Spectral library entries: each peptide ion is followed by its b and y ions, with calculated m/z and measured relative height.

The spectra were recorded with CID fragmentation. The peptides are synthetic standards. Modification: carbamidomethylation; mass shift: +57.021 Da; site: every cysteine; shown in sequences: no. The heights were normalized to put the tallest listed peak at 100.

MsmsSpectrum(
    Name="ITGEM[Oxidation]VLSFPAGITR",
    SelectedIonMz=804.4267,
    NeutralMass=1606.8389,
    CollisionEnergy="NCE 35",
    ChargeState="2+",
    msms=[(272.160, 1, "b3"), (276.167, 8, "y2"), (381.219, 1, "y7++"), (389.251, 2, "y3"), (401.203, 2, "b4"), (446.272, 6, "y4"), (481.277, 1, "y9++"), (517.309, 3, "y5"), (548.238, 4, "b5"), (604.329, 2, "y11++"), (614.362, 100, "y6"), (647.307, 19, "b6"), (668.850, 2, "y12++"), (697.361, 6, "y13++"), (747.885, 9, "y14++"), (760.391, 28, "b7"), (761.430, 54, "y7"), (847.423, 7, "b8"), (848.462, 84, "y8"), (961.547, 53, "y9"), (994.491, 28, "b9"), (1060.615, 16, "y10"), (1091.544, 1, "b10"), (1162.581, 3, "b11"), (1207.650, 9, "y11"), (1219.603, 1, "b12"), (1332.687, 7, "b13"), (1336.693, 1, "y12"), (1393.714, 3, "y13"), (1433.734, 2, "b14"), (1494.762, 1, "y14")]
)

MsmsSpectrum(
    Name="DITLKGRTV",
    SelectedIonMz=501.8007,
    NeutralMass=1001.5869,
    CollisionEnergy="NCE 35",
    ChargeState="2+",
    msms=[(219.134, 1, "y2"), (229.118, 15, "b2"), (280.679, 10, "y5++"), (286.176, 2, "b5++"), (330.166, 25, "b3"), (337.221, 9, "y6++"), (375.235, 3, "y3"), (387.745, 100, "y7++"), (392.737, 9, "b7++"), (432.257, 85, "y4"), (443.250, 24, "b4"), (443.261, 24, "b8++"), (444.287, 70, "y8++"), (560.352, 79, "y5"), (571.345, 1, "b5"), (628.366, 1, "b6"), (673.436, 33, "y6"), (774.483, 31, "y7"), (784.468, 2, "b7"), (885.515, 1, "b8"), (887.567, 1, "y8")]
)

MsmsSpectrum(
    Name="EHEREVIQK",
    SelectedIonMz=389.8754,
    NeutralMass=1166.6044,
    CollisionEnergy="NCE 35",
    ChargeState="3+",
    msms=[(138.089, 1, "y2++"), (147.113, 18, "y1"), (194.631, 2, "y3++"), (198.579, 2, "b3++"), (244.166, 5, "y4++"), (275.171, 8, "y2"), (308.687, 1, "y5++"), (386.737, 8, "y6++"), (388.255, 18, "y3"), (390.685, 1, "b6++"), (396.151, 2, "b3"), (447.227, 15, "b7++"), (451.259, 100, "y7++"), (487.324, 7, "y4"), (511.257, 30, "b8++"), (519.788, 26, "y8++"), (552.253, 2, "b4"), (616.366, 6, "y5"), (681.295, 2, "b5"), (780.363, 1, "b6"), (893.448, 3, "b7")]
)

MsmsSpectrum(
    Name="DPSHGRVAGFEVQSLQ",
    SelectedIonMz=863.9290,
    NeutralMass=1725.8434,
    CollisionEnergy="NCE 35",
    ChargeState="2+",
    msms=[(260.160, 1, "y2"), (300.119, 1, "b3"), (347.193, 1, "y3"), (437.178, 1, "b4"), (439.217, 1, "b9++"), (475.251, 3, "y4"), (494.199, 1, "b5"), (512.752, 1, "b10++"), (574.320, 3, "y5"), (577.273, 4, "b11++"), (617.333, 1, "y11++"), (626.807, 5, "b12++"), (645.844, 1, "y12++"), (650.300, 2, "b6"), (690.836, 18, "b13++"), (703.362, 3, "y6"), (714.373, 11, "y13++"), (734.352, 25, "b14++"), (749.369, 6, "b7"), (757.889, 11, "y14++"), (790.894, 37, "b15++"), (806.416, 100, "y15++"), (820.406, 9, "b8"), (850.430, 2, "y7"), (877.427, 2, "b9"), (907.452, 3, "y8"), (978.489, 3, "y9"), (1024.496, 9, "b10"), (1077.557, 1, "y10"), (1153.538, 6, "b11"), (1233.659, 1, "y11"), (1252.607, 8, "b12"), (1290.680, 5, "y12"), (1380.666, 4, "b13"), (1427.739, 1, "y13"), (1467.698, 1, "b14"), (1514.771, 1, "y14"), (1580.782, 1, "b15")]
)

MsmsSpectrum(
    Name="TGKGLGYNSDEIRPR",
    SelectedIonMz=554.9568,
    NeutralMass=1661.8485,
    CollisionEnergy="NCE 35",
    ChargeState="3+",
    msms=[(159.076, 1, "b2"), (175.119, 1, "y1"), (214.640, 1, "y3++"), (271.182, 8, "y4++"), (272.172, 3, "y2"), (287.171, 3, "b3"), (335.703, 8, "y5++"), (339.184, 1, "b7++"), (344.193, 3, "b4"), (393.217, 1, "y6++"), (396.206, 1, "b8++"), (428.273, 1, "y3"), (436.733, 1, "y7++"), (457.277, 7, "b5"), (493.754, 3, "y8++"), (497.235, 5, "b10++"), (514.298, 1, "b6"), (541.357, 5, "y4"), (603.797, 25, "y10++"), (618.299, 1, "b12++"), (660.339, 19, "y11++"), (670.399, 3, "y5"), (677.362, 1, "b7"), (688.849, 100, "y12++"), (696.349, 2, "b13++"), (744.876, 1, "b14++"), (752.897, 6, "y13++"), (781.408, 1, "y14++"), (785.426, 1, "y6"), (791.405, 1, "b8"), (872.458, 1, "y7"), (878.437, 1, "b9"), (986.501, 1, "y8"), (993.464, 2, "b10"), (1122.506, 1, "b11"), (1206.586, 1, "y10"), (1235.590, 1, "b12")]
)

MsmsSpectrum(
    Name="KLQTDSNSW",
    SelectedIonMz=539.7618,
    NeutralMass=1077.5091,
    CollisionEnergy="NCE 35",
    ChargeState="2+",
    msms=[(205.097, 41, "y1"), (236.150, 1, "b4++"), (242.186, 8, "b2"), (292.129, 20, "y2"), (293.663, 2, "b5++"), (337.179, 1, "b6++"), (370.245, 38, "b3"), (394.201, 1, "b7++"), (406.172, 4, "y3"), (437.717, 11, "b8++"), (471.293, 14, "b4"), (493.204, 10, "y4"), (586.320, 26, "b5"), (608.231, 7, "y5"), (673.352, 12, "b6"), (709.279, 30, "y6"), (787.394, 29, "b7"), (837.337, 6, "y7"), (874.427, 100, "b8"), (950.421, 1, "y8")]
)

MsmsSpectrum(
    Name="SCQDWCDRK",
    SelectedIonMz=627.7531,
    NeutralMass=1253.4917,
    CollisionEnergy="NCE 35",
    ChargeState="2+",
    msms=[(248.070, 12, "b2"), (303.214, 31, "y2"), (376.129, 4, "b3"), (382.679, 2, "y5++"), (418.241, 6, "y3"), (440.193, 2, "y6++"), (491.155, 25, "b4"), (504.222, 11, "y7++"), (578.271, 100, "y4"), (584.237, 50, "y8++"), (677.235, 13, "b5"), (764.351, 54, "y5"), (837.265, 9, "b6"), (879.378, 19, "y6"), (952.292, 13, "b7"), (1007.436, 20, "y7"), (1108.393, 23, "b8")]
)

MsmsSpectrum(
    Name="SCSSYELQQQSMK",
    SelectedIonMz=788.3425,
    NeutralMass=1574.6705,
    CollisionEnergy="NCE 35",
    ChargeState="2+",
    msms=[(248.070, 8, "b2"), (278.153, 6, "y2"), (335.102, 5, "b3"), (365.185, 31, "y3"), (422.134, 3, "b4"), (493.244, 32, "y4"), (496.247, 1, "y8++"), (577.779, 2, "y9++"), (585.197, 10, "b5"), (621.295, 72, "y10++"), (621.302, 72, "y5"), (664.811, 11, "y11++"), (714.240, 25, "b6"), (744.827, 5, "y12++"), (749.361, 94, "y6"), (827.324, 26, "b7"), (862.445, 91, "y7"), (955.383, 35, "b8"), (991.488, 100, "y8"), (1083.441, 31, "b9"), (1154.551, 45, "y9"), (1211.500, 41, "b10"), (1241.583, 33, "y10"), (1298.532, 11, "b11"), (1328.615, 65, "y11"), (1429.572, 17, "b12"), (1488.646, 1, "y12")]
)

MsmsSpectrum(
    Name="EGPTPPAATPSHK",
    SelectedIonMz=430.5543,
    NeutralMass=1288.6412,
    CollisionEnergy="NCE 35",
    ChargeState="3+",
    msms=[(147.113, 1, "y1"), (186.106, 1, "y3++"), (187.071, 1, "b2"), (234.632, 1, "y4++"), (284.124, 1, "b3"), (284.172, 1, "y2"), (285.156, 1, "y5++"), (320.674, 1, "y6++"), (356.193, 1, "y7++"), (371.204, 1, "y3"), (385.172, 1, "b4"), (404.719, 2, "y8++"), (453.246, 100, "y9++"), (468.257, 1, "y4"), (482.225, 1, "b5"), (503.769, 3, "y10++"), (552.296, 3, "y11++"), (569.304, 1, "y5"), (572.275, 1, "b12++"), (579.277, 1, "b6"), (580.807, 1, "y12++"), (640.341, 1, "y6"), (650.314, 1, "b7"), (711.378, 1, "y7"), (721.352, 1, "b8"), (808.431, 1, "y8"), (822.399, 1, "b9"), (905.484, 1, "y9")]
)

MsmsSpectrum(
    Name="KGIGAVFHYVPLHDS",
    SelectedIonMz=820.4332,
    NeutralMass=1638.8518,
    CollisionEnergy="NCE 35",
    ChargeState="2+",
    msms=[(299.208, 1, "b3"), (337.205, 1, "b7++"), (356.229, 1, "b4"), (358.136, 13, "y3"), (427.266, 2, "b5"), (471.220, 2, "y4"), (484.235, 1, "y8++"), (487.266, 1, "b9++"), (526.335, 4, "b6"), (536.801, 1, "b10++"), (557.769, 1, "y9++"), (568.273, 52, "y5"), (585.327, 1, "b11++"), (607.304, 1, "y10++"), (641.869, 2, "b12++"), (642.822, 1, "y11++"), (667.341, 8, "y6"), (671.333, 1, "y12++"), (673.403, 6, "b7"), (710.398, 34, "b13++"), (727.875, 3, "y13++"), (756.386, 15, "y14++"), (767.912, 50, "b14++"), (810.462, 6, "b8"), (830.404, 2, "y7"), (967.463, 7, "y8"), (973.525, 12, "b9"), (1072.594, 100, "b10"), (1114.532, 8, "y9"), (1169.647, 2, "b11"), (1213.600, 3, "y10"), (1282.731, 17, "b12"), (1284.637, 1, "y11"), (1341.659, 2, "y12"), (1419.790, 1, "b13"), (1454.743, 1, "y13"), (1511.764, 1, "y14")]
)

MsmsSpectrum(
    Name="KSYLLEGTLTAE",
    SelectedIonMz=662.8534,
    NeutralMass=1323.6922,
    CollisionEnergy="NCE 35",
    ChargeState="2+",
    msms=[(216.134, 1, "b2"), (219.098, 25, "y2"), (320.145, 24, "y3"), (367.708, 1, "b6++"), (379.198, 3, "b3"), (396.219, 1, "b7++"), (433.229, 14, "y4"), (492.282, 40, "b4"), (503.284, 2, "b9++"), (534.277, 5, "y5"), (553.808, 25, "b10++"), (589.327, 53, "b11++"), (591.298, 44, "y6"), (605.366, 100, "b5"), (720.341, 60, "y7"), (734.408, 75, "b6"), (791.430, 7, "b7"), (833.425, 29, "y8"), (892.477, 25, "b8"), (946.509, 6, "y9"), (1005.562, 64, "b9"), (1106.609, 77, "b10"), (1109.573, 3, "y10"), (1177.646, 39, "b11"), (1196.604, 1, "y11")]
)

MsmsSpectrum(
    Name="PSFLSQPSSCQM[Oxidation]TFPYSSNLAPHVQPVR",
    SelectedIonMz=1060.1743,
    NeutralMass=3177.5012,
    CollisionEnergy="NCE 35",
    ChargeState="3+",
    msms=[(332.160, 1, "b3"), (368.217, 2, "y6++"), (371.240, 6, "y3"), (416.743, 7, "y7++"), (445.245, 2, "b4"), (452.262, 1, "y8++"), (499.299, 4, "y4"), (508.804, 2, "y9++"), (532.277, 3, "b5"), (598.367, 6, "y5"), (609.341, 2, "y11++"), (652.857, 3, "y12++"), (660.335, 15, "b6"), (734.389, 2, "y13++"), (735.426, 4, "y6"), (757.388, 7, "b7"), (782.915, 23, "y14++"), (832.479, 37, "y7"), (844.420, 5, "b8"), (856.449, 5, "y15++"), (903.516, 15, "y8"), (906.973, 5, "y16++"), (931.452, 4, "b9"), (980.491, 6, "y17++"), (1016.600, 2, "y9"), (1044.520, 6, "y18++"), (1091.483, 4, "b10"), (1124.536, 3, "y19++"), (1130.643, 4, "y10"), (1168.052, 8, "y20++"), (1211.568, 8, "y21++"), (1217.675, 4, "y11"), (1219.541, 9, "b11"), (1260.094, 100, "y22++"), (1304.707, 3, "y12"), (1324.123, 4, "y23++"), (1340.612, 7, "b24++"), (1366.577, 2, "b12"), (1367.639, 23, "y24++"), (1404.641, 10, "b25++"), (1424.181, 6, "y25++"), (1453.168, 3, "b26++"), (1467.624, 4, "b13"), (1467.770, 4, "y13"), (1497.715, 5, "y26++"), (1502.702, 8, "b27++"), (1564.823, 12, "y14"), (1614.693, 11, "b14"), (1711.745, 1, "b15"), (1711.891, 1, "y15"), (1874.809, 1, "b16"), (1961.841, 1, "b17")]
)